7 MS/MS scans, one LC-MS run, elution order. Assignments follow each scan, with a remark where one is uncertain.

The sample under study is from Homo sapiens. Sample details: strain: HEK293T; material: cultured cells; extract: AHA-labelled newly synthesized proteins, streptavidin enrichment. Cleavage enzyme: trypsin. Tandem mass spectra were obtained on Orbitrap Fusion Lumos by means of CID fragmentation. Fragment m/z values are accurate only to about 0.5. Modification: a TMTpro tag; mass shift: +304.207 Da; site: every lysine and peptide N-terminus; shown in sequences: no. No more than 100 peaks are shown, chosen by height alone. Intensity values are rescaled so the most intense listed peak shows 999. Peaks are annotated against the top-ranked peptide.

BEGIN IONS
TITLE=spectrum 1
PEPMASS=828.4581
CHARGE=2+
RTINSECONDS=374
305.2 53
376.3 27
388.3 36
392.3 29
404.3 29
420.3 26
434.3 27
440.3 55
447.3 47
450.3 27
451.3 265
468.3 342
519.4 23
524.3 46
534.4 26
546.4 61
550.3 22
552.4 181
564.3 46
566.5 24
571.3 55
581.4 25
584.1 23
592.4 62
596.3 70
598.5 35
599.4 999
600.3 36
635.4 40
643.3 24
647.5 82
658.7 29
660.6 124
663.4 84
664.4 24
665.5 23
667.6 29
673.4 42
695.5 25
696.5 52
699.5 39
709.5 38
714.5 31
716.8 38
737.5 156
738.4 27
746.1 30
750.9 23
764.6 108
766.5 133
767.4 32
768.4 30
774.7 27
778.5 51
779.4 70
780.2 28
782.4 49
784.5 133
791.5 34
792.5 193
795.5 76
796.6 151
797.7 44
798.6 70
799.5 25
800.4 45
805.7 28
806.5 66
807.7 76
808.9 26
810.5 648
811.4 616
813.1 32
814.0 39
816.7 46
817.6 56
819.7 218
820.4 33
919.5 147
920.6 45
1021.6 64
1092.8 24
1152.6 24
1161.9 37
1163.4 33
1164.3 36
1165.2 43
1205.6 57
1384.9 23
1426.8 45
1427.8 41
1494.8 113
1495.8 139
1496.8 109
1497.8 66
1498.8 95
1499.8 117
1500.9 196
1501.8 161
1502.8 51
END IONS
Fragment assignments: -
ID: no confident match

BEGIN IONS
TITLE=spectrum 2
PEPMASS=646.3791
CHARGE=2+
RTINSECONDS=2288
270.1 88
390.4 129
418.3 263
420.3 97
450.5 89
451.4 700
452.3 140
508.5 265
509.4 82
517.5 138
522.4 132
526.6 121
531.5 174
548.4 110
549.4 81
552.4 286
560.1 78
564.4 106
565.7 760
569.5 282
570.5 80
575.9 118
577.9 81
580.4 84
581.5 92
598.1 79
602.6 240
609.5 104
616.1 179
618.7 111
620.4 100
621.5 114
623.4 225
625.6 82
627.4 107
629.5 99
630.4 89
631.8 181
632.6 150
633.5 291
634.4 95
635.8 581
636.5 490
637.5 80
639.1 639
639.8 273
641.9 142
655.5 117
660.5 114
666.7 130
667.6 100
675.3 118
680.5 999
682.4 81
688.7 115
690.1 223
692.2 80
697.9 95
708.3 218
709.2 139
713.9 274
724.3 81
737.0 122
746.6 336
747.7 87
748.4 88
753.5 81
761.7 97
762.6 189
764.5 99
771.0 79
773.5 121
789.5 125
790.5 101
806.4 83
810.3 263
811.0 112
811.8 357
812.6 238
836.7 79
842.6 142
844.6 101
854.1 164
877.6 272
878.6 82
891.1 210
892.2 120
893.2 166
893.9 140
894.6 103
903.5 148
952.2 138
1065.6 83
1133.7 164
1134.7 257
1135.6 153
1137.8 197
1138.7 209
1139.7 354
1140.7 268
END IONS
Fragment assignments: -
ID: not identified

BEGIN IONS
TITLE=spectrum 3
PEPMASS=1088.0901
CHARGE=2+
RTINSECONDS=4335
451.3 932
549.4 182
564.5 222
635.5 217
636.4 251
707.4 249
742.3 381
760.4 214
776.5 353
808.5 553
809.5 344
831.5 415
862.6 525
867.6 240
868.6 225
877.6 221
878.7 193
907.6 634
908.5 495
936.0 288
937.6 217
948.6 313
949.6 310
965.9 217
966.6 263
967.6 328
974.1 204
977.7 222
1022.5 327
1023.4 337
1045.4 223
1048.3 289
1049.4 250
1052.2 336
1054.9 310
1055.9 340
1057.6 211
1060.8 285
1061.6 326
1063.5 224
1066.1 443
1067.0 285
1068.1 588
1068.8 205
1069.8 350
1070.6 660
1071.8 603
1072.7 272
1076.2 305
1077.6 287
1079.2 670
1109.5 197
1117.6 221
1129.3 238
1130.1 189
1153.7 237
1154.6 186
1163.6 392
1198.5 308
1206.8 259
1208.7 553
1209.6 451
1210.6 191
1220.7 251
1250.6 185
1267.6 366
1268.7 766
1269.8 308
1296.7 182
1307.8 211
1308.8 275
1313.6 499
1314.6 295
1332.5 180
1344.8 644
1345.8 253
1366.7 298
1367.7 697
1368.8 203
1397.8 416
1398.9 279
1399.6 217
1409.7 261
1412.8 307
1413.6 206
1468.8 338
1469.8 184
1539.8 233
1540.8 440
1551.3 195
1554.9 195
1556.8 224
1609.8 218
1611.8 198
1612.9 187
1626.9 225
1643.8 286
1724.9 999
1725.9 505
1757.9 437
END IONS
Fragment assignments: -
ID: no reliable match

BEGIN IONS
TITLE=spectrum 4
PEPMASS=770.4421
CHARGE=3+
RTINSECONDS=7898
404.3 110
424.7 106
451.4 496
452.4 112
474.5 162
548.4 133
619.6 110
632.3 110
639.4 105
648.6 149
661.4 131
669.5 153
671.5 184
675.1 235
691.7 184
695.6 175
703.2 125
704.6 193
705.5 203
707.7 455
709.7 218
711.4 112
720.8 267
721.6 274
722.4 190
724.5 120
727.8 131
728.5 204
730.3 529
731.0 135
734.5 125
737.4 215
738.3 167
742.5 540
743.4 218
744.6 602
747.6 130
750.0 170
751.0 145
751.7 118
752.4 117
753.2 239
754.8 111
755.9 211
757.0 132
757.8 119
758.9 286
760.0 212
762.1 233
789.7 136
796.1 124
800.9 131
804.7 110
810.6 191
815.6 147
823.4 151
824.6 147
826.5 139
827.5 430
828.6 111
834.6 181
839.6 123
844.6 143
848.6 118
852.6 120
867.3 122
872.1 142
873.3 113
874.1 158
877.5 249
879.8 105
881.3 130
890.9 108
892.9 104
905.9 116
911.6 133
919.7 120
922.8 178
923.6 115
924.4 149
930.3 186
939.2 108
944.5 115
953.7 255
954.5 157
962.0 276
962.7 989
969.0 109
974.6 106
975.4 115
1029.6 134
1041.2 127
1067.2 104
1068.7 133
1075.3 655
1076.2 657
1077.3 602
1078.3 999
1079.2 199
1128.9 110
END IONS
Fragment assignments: -
ID: no confident match

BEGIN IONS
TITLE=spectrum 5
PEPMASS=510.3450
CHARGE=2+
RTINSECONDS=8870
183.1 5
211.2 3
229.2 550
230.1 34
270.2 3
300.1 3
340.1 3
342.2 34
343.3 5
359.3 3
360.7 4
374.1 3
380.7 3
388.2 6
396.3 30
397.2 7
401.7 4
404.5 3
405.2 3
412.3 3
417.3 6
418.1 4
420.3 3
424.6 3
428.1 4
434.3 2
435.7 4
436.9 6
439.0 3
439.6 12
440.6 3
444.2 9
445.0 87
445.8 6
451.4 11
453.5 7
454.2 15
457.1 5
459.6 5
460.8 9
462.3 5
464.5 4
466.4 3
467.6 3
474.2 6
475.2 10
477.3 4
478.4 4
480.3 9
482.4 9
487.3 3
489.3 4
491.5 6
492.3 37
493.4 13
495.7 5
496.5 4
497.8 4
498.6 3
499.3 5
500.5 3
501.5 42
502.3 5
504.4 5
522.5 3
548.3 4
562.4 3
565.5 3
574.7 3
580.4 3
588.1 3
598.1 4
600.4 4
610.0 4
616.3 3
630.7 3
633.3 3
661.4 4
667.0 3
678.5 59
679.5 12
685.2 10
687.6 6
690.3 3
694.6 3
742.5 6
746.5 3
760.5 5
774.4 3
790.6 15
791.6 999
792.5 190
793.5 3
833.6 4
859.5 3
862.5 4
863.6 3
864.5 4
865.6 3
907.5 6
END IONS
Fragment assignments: -
ID: no confident match

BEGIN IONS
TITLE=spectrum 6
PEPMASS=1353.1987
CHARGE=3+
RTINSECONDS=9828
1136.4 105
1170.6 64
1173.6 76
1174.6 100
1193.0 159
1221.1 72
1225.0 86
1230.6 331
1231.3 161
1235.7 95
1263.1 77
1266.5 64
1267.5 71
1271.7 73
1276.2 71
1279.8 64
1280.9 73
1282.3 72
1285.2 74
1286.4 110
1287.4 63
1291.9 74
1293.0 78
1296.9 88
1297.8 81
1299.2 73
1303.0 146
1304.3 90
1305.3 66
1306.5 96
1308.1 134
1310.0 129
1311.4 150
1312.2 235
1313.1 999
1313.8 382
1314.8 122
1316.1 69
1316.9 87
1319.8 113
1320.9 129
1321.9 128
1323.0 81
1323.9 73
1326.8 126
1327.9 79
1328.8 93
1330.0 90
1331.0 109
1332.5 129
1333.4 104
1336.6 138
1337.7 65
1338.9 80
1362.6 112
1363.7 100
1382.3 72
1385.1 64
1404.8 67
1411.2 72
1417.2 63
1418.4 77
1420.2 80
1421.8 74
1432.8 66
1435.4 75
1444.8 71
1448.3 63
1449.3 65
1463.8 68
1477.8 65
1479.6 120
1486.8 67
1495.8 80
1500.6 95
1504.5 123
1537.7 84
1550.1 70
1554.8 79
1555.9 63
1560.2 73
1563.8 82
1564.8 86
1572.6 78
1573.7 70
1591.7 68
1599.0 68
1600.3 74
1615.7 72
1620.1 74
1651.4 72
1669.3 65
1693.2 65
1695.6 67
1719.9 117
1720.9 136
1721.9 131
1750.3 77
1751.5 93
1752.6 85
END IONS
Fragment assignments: -
ID: unidentified

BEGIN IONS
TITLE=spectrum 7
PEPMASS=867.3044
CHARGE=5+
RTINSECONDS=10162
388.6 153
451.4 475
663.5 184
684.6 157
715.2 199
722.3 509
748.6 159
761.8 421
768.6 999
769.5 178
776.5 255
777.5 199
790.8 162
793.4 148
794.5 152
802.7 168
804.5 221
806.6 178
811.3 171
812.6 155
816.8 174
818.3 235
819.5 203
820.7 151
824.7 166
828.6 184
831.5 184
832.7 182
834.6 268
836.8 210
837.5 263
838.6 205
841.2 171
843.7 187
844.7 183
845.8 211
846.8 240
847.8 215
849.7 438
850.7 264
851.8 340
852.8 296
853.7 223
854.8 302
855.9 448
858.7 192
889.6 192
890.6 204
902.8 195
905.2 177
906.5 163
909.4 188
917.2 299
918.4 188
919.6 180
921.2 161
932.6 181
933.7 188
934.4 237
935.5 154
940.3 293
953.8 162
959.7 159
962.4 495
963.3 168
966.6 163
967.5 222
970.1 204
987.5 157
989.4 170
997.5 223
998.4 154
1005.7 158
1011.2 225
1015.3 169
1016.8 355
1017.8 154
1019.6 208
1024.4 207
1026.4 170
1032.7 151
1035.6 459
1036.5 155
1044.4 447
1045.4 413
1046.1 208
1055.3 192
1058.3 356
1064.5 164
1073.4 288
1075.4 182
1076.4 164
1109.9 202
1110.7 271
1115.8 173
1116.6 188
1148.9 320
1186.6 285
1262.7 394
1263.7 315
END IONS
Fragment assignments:
y8 804.5
y10 1064.5
y12 1262.7
y14^2+ 793.4
y16^2+ 1058.3
y21^3+ 1035.6
y24^3+ 1148.9
b3 663.5
b4 776.5
b5 889.6
b7 1116.6
b12^2+ 1016.8
b16^3+ 962.4
y12 13C 1263.7
ID: LNMILVQILKQEWPKHWPTFISDIVGASR
Certainty: 75%